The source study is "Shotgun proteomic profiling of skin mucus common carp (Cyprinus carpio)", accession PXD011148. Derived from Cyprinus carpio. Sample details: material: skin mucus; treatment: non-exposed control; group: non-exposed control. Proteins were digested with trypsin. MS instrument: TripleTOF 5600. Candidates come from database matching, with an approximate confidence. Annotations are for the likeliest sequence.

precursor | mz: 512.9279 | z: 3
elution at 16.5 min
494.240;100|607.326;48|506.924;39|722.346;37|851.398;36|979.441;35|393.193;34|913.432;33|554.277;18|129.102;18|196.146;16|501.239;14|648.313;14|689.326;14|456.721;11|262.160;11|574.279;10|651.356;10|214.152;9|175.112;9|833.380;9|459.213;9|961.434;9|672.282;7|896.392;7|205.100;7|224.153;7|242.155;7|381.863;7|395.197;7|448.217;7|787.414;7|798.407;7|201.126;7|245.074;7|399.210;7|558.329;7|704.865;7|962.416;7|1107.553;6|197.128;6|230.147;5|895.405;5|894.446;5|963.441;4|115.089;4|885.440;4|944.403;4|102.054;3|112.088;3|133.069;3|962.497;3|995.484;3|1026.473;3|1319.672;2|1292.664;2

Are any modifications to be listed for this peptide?
No.

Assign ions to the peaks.
393.193 is y3, 494.240 is y4, 607.326 is y5, 722.346 is y6, 851.398 is y7, 979.441 is y8, 1107.553 is y9, 554.277 is y9++, 648.313 is y11++, 704.865 is y12++, 558.329 is b5, 833.380 is y7-H2O, 961.434 is y8-H2O, 962.416 is y8-NH3, 798.407 is b7-NH3, 399.210 is b7-H2O++, 913.432 is b8-NH3, 456.721 is b8-H2O++, 214.152 is a2, 506.924 is prec-H2O+++, 201.126 is internal LS, 459.213 is internal EDIT, 102.054 is E immonium, 112.088 is R-NH3 immonium

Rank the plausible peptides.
{"QLSTKQEDITMSR": "secure"}

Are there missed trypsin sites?
1 missed, following K5.